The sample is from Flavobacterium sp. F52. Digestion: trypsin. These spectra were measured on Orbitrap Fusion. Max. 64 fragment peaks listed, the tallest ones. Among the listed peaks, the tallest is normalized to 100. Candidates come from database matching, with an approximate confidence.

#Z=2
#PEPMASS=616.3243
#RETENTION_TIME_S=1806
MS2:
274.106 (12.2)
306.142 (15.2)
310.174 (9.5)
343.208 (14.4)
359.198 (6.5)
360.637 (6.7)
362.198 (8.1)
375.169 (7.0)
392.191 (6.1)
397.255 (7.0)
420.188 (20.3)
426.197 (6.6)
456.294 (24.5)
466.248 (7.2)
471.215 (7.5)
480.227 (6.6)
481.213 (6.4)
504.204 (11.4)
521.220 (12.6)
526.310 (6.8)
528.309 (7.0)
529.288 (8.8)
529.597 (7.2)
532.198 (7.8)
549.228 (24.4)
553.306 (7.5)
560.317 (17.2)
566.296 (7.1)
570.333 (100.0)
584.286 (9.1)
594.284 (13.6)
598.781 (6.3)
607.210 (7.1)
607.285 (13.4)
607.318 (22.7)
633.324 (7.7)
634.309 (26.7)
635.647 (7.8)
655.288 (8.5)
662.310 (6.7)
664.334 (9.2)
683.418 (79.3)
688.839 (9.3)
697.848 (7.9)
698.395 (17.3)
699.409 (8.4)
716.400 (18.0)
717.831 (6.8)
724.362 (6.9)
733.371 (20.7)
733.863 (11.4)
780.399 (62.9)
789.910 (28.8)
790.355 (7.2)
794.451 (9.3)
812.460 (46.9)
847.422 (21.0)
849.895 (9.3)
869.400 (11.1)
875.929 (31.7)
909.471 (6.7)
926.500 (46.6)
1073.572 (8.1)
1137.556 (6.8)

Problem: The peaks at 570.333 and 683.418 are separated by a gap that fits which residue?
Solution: Delta = 113.085; match: leucine or isoleucine (L/I) (residue mass 113.084).

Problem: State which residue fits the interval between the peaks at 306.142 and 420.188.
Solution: Gap 114.046: asparagine (N), residue mass 114.043.

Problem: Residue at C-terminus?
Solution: R, that is, arginine.

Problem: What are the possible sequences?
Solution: TGFNEINLPAR [0.99]

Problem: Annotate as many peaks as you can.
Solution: {"306.142": "b3", "343.208": "y3", "392.191": "a4", "420.188": "b4", "456.294": "y4", "471.215": "int NEIN", "532.198": "b5-NH3", "549.228": "b5", "553.306": "y5-NH3", "570.333": "y5", "607.318": "prec-H2O++", "662.310": "b6", "683.418": "y6", "794.451": "y7-H2O", "812.460": "y7", "909.471": "y8-NH3", "926.500": "y8", "1073.572": "y9"}